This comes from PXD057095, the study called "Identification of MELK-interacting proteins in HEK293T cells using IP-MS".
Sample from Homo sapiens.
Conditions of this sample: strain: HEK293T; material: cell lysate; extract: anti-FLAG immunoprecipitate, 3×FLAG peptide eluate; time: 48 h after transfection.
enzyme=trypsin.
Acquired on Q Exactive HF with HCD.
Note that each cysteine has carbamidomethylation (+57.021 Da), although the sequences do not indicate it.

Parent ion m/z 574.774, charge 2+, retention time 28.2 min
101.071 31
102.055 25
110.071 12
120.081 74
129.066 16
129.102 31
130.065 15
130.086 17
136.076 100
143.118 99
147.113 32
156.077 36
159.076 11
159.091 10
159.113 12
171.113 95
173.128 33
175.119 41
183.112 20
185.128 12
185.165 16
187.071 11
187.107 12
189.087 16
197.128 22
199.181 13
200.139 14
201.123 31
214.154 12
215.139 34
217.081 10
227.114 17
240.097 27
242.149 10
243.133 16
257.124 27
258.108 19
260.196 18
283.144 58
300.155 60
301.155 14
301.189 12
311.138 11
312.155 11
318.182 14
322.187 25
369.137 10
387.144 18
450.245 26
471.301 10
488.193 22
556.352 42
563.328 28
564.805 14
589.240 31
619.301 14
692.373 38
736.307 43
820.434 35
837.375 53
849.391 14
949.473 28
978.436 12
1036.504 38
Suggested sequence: AVEIFTTCAH
Match probability: 99%
Monoisotopic mass: 1147.5332 Da | Intensity explained: 32% | Bond coverage: 8 of 9 | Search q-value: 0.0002 | From protein: Importin-9 (IPO9, Q96P70) | Protein's organism: Homo sapiens | Termini: one end was not made by the enzyme
Ions assigned: 102.055 (E immonium), 110.071 (H immonium), 120.081 (F immonium), 143.118 (a2), 156.077 (y1), 171.113 (b2), 227.114 (y2), 300.155 (b3), 387.144 (y3), 488.193 (y4), 589.240 (y5), 736.307 (y6), 849.391 (y7), 978.436 (y8)